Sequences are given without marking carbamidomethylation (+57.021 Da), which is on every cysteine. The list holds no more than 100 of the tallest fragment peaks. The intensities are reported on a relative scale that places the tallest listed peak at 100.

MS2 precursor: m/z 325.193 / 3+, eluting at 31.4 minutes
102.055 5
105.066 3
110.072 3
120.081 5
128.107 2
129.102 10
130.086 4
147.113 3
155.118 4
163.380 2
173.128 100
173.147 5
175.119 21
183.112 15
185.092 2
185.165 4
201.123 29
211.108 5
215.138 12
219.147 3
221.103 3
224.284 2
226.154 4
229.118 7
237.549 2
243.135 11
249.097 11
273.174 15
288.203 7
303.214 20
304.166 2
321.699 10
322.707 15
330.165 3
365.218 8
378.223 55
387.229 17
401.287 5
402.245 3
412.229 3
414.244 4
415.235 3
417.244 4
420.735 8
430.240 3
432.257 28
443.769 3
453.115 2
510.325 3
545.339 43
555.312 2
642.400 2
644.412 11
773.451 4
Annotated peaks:
- a2, 173.13
- y6-H2O++, 378.22
- y4, 545.34
- b2, 201.12
- y3, 432.26
- y1, 175.12
- y2, 303.21
- y6++, 387.23
- b2-H2O, 183.11
- y4++, 273.17
- y5++, 322.71
- int(IE-CO), 215.14
- y5, 644.41
- int(IE), 243.14
- int(EV), 229.12
- int(EV-H2O), 211.11
- E immonium, 102.06
- y6, 773.45
- y3-H2O, 414.24
- y3-NH3, 415.24
- b3, 330.17
- y7++, 443.77
Candidates:
- SIEVIEKR: 99%
Calculated mass: 972.5604 Da
Cleavages seen: 7 of 7
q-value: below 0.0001
Organism: Cricetulus griseus
Residues whose order the peaks leave open: none

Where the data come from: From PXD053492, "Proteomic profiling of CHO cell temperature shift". The sample comes from Cricetulus griseus. The sample: strain: CHO-K1 (monoclonal antibody producing); material: cells; medium: SFM-II; treatment: 37 °C (no shift). Digest: trypsin. Fragmentation by HCD; spectra measured on Orbitrap Eclipse.